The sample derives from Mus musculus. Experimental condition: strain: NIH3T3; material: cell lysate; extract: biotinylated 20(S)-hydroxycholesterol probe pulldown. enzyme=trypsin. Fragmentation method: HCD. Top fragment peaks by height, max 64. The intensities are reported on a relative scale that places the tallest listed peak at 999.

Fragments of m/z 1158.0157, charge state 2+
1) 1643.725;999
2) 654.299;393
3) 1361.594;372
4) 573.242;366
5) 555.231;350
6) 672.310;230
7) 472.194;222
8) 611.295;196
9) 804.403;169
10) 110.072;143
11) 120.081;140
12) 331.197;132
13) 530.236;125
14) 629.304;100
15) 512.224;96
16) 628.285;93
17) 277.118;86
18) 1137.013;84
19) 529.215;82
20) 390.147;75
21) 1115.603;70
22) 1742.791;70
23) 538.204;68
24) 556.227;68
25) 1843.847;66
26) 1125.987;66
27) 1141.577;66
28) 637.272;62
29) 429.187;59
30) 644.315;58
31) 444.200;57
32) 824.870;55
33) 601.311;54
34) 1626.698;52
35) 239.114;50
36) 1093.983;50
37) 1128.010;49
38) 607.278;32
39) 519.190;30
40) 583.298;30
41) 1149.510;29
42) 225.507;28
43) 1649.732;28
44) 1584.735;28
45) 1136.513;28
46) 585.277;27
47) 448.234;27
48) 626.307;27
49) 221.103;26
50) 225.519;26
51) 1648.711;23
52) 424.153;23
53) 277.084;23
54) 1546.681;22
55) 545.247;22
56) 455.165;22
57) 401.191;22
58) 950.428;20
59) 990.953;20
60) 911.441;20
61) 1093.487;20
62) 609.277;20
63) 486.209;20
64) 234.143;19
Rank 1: (carb)-SGFHTVPGQPGC(cam)QDINEC(cam)LR (0.40)
Precursor neutral mass: 2314.017 Da
Assignments: 1643.725 -> y14; 654.299 -> b6-H2O; 1361.594 -> y11; 573.242 -> b5; 555.231 -> b5-H2O; 672.310 -> b6; 472.194 -> b4; 804.403 -> y6; 110.072 -> H immonium; 120.081 -> F immonium; 1742.791 -> y15; 1843.847 -> y16; 644.315 -> a6; 444.200 -> a4; 1626.698 -> y14-NH3; 239.114 -> internal HT; 1149.510 -> p-NH3 2+; 448.234 -> y3; 221.103 -> internal HT-H2O; 1546.681 -> y13; 545.247 -> a5; 990.953 -> y17 2+